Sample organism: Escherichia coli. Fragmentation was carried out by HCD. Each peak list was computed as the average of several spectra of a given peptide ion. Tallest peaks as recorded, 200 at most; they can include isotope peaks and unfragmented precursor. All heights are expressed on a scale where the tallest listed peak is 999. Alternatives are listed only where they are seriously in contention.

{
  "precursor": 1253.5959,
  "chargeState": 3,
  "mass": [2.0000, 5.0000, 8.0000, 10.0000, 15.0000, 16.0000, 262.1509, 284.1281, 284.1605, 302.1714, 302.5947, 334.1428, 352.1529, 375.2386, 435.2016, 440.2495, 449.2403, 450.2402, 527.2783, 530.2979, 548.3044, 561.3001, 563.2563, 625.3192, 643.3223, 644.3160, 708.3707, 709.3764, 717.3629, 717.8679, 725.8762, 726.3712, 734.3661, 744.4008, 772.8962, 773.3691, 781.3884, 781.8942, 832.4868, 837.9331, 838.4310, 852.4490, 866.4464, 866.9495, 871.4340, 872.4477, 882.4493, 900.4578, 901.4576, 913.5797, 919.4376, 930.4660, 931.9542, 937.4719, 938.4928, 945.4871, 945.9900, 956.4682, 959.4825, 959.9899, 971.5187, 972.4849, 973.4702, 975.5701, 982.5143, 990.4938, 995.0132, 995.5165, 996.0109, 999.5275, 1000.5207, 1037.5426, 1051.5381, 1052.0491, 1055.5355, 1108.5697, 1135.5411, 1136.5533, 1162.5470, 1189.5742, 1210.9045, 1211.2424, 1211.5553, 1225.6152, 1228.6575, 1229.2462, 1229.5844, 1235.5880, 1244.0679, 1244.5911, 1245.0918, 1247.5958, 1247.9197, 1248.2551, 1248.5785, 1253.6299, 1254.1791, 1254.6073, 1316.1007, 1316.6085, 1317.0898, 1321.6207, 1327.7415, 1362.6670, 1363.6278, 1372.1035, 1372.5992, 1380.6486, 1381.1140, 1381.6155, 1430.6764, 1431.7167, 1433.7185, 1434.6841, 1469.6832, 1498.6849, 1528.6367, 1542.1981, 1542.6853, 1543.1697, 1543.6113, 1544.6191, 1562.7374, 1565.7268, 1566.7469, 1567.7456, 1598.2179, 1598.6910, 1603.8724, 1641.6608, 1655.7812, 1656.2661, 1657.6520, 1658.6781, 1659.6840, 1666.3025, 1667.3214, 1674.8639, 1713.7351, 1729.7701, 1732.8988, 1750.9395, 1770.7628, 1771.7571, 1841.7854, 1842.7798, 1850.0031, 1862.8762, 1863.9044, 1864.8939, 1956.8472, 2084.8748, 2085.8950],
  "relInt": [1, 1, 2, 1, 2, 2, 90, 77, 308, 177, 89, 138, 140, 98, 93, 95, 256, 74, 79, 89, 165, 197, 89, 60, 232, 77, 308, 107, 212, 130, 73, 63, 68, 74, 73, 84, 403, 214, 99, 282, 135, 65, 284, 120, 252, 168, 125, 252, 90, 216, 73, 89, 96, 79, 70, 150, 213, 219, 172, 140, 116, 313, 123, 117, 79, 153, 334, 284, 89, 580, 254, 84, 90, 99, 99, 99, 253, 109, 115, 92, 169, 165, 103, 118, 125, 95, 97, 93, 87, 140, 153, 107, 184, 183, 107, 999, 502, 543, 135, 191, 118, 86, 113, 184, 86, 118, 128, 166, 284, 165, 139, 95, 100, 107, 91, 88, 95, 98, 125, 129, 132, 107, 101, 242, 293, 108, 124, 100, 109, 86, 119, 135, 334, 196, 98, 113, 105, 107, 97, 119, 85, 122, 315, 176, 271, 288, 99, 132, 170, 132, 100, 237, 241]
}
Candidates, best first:
* STIFVQSHVPEHAQLGWALNC(cam)YTYFGELSRM(ox)T	confident
Monoisotopic mass: 3757.7657 Da; Matched intensity: 48%; Taxon: Escherichia coli; Order taken from the database: S1-I3, P10-E11, C21-Y24, F25-T32
Annotated peaks: 284.1605 is b3-H2O+, 302.1714 is b3+, 334.1428 is internal-FGE, 435.2016 is internal-PEHA, 449.2403 is b4+, 450.2402 is internal-HAQL, 530.2979 is b5-H2O+, 548.3044 is b5+, 563.2563 is internal-PEHAQ, 708.3707 is b13-H2O++, 717.3629 is b13++, 717.8679 is b13++ iso1, 734.3661 is y6-H2O+, 772.8962 is b14-NH3++, 781.3884 is b14++, 781.8942 is b14++ iso1, 837.9331 is b15++, 838.4310 is b15++ iso1, 866.4464 is b16++, 866.9495 is b16++ iso1, 882.4493 is b8-H2O+, 900.4578 is b8+, 901.4576 is b8+ iso1, 956.4682 is y8+, 959.4825 is b17++, 959.9899 is b17++ iso1, 971.5187 is a9+, 982.5143 is b9-NH3+, 995.0132 is b18++, 995.5165 is b18++ iso1, 996.0109 is b18++ iso2, 999.5275 is b9+, 1000.5207 is b9+ iso1, 1051.5381 is b19++, 1052.0491 is b19++ iso1, 1108.5697 is b20++, 1225.6152 is b11+, 1247.5958 is prec-H2O+++, 1247.9197 is prec-H2O+++ iso1, 1248.2551 is prec-H2O+++ iso2, 1248.5785 is prec-H2O+++ iso3, 1362.6670 is b12+, 1372.1035 is y23-NH3++, 1372.5992 is y23-NH3++ iso1, 1380.6486 is y23++, 1433.7185 is b13+, 1498.6849 is y25++, 1542.1981 is y26++, 1542.6853 is y26++ iso1, 1543.1697 is y26++ iso2, 1543.6113 is y12+, 1544.6191 is y12+ iso1, 1655.7812 is y28++, 1656.2661 is y28++ iso1, 1657.6520 is y13+, 1658.6781 is y13+ iso1, 1659.6840 is y13+ iso2, 1674.8639 is b15+, 1770.7628 is y14+, 1771.7571 is y14+ iso1, 1841.7854 is y15+, 1842.7798 is y15+ iso1, 2084.8748 is y17+, 2085.8950 is y17+ iso1